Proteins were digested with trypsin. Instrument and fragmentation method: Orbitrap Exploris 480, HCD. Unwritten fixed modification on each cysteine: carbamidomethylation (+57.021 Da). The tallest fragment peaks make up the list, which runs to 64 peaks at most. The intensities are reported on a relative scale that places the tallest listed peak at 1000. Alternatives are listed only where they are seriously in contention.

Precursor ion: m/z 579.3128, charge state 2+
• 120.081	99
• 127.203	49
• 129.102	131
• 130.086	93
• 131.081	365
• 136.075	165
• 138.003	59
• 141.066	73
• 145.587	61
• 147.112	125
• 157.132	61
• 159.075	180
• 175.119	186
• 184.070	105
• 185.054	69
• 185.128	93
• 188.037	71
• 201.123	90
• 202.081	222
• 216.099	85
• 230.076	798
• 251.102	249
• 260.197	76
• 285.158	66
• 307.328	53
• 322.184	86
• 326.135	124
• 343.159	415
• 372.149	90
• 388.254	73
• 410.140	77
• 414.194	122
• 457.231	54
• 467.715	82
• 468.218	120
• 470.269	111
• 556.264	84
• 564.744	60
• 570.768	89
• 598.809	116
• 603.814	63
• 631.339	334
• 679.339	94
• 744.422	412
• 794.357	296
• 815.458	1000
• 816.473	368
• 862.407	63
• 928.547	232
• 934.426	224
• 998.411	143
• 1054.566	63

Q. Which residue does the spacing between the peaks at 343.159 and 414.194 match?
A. The match is alanine (A): gap 71.035, residue mass 71.037.

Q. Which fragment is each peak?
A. 129.102 y1-H2O; 130.086 y1-NH3; 147.112 y1; 157.132 int IA-CO; 185.128 int IA; 202.081 a2; 230.076 b2; 260.197 y2; 326.135 b3-NH3; 343.159 b3; 372.149 int NEQ; 388.254 y3; 414.194 b4; 631.339 y5; 744.422 y6; 815.458 y7; 928.547 y8

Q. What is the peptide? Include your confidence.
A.
- NDIAINEQLK - high, 99%

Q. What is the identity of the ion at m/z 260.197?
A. The ion observed at m/z 260.197 is y2. It represents the last 2 residues (LK), charge 1+.